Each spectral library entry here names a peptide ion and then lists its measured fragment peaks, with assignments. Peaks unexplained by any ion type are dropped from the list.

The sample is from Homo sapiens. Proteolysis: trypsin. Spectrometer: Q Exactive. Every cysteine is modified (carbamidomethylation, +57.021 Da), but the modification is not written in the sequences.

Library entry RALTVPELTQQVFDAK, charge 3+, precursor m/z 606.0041
1049.566 / 8 = y9
936.477 / 24 = y8
880.526 / 21 = b8
835.430 / 11 = y7
818.406 / 14 = y7-NH3
767.441 / 88 = b7
739.448 / 15 = a7
707.372 / 18 = y6
690.346 / 12 = y6-NH3
579.313 / 21 = y5
541.346 / 100 = b5
513.351 / 39 = a5
491.293 / 8 = b9++
480.245 / 28 = y4
442.277 / 23 = b4
424.268 / 9 = b4-H2O
358.171 / 6 = int. TQQ
340.189 / 8 = int. PEL
333.177 / 19 = y3
230.113 / 11 = int. TQ
228.135 / 18 = int. QV
227.103 / 35 = int. PE
218.150 / 47 = y2
215.139 / 7 = int. LT
200.139 / 8 = y2-H2O
199.108 / 18 = int. PE-CO
147.113 / 18 = y1
130.086 / 8 = y1-NH3
129.102 / 16 = y1-H2O
120.081 / 19 = F immonium
101.071 / 12 = Q immonium
Assignment confidence: high